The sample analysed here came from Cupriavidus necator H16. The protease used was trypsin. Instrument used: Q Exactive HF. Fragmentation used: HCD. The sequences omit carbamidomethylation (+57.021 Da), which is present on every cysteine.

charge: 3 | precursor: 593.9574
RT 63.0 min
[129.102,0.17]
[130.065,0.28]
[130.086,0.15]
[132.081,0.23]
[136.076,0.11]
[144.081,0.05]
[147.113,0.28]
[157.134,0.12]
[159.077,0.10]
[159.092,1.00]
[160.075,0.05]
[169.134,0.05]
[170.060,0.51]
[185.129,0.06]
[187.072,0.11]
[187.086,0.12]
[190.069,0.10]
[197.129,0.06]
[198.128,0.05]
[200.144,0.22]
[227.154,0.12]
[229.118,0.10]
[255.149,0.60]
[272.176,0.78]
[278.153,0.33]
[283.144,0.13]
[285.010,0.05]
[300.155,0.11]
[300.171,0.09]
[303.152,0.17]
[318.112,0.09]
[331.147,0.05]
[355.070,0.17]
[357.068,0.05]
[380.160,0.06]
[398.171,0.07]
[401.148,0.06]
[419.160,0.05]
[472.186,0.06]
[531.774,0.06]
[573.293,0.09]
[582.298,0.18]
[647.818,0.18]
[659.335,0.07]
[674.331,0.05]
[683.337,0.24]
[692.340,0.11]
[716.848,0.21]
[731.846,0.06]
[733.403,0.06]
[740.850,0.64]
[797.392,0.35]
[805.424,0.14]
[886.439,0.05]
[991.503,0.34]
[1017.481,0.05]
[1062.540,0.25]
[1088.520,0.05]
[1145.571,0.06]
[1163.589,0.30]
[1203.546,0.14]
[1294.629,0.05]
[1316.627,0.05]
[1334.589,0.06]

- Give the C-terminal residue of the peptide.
  Lysine, symbol K.

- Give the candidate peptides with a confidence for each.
  #1 WLDAMTAWLREEMK (0.99)

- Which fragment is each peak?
  * 129.102 = y1-H2O
* 130.086 = y1-NH3
* 147.113 = y1
* 159.077 = internal-DA-CO
* 159.092 = imm. W
* 187.072 = internal-DA
* 229.118 = internal-LD
* 272.176 = a2
* 278.153 = y2
* 300.155 = internal-LDA
* 300.171 = b2
* 318.112 = internal-DAM
* 419.160 = internal-DAMT
* 531.774 = y8(2+)
* 573.293 = y9-H2O(2+)
* 582.298 = y9(2+)
* 647.818 = y10(2+)
* 674.331 = y5-H2O
* 683.337 = y11(2+)
* 692.340 = y5
* 731.846 = y12-H2O(2+)
* 740.850 = y12(2+)
* 797.392 = y13(2+)
* 805.424 = y6
* 991.503 = y7
* 1062.540 = y8
* 1088.520 = b9
* 1145.571 = y9-H2O
* 1163.589 = y9
* 1294.629 = y10

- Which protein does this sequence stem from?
  Exodeoxyribonuclease III (xth, Q0KBW7), residues 142 to 155.

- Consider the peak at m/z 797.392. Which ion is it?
  The peak at m/z 797.392 is the ion y13(2+), which here means the last 13 residues (LDAMTAWLREEMK), charge 2+.

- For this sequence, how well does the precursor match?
  theoretical_mz=593.9567; error=+1.1 ppm.

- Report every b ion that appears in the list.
  b2 and b9.